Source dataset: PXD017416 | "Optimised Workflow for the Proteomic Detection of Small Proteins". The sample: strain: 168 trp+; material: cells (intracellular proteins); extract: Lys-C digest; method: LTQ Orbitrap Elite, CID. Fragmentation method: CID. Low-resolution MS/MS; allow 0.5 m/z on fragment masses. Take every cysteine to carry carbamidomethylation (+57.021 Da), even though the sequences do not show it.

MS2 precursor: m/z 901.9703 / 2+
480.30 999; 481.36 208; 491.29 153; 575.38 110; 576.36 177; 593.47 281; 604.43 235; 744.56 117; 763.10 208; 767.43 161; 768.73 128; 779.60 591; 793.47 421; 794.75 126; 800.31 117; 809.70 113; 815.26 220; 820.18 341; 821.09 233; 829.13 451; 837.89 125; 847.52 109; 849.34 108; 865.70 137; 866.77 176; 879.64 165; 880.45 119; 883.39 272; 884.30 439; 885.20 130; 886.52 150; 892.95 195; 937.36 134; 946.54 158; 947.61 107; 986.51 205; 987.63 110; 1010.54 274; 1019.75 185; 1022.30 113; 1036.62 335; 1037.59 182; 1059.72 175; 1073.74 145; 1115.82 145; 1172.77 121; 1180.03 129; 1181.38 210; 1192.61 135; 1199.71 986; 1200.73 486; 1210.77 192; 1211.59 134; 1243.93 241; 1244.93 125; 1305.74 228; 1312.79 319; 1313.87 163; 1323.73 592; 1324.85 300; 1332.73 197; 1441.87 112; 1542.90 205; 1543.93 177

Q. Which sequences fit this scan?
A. YPTEIYQDTVLPHVK (99%)

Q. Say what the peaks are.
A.
480.30 y4+
481.36 y4+ M+1
491.29 b4+
575.38 y5-H2O+
576.36 a5+
593.47 y5+
604.43 b5+
767.43 b6+
779.60 b13++
793.47 y7+
829.13 b14++
892.95 precursor-H2O++
1010.54 b8+
1036.62 y9+
1037.59 y9+ M+1
1192.61 b10-H2O+
1199.71 y10+
1200.73 y10+ M+1
1210.77 b10+
1211.59 b10+ M+1
1305.74 b11-H2O+
1312.79 y11+
1313.87 y11+ M+1
1323.73 b11+
1324.85 b11+ M+1
1441.87 y12+
1542.90 y13+
1543.93 y13+ M+1

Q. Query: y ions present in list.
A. y4, y5, y7, y9, y10, y11, y12 and y13.

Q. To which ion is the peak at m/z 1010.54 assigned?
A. m/z 1010.54 is labelled b8+, which refers to the first 8 residues (YPTEIYQD), charge 1+.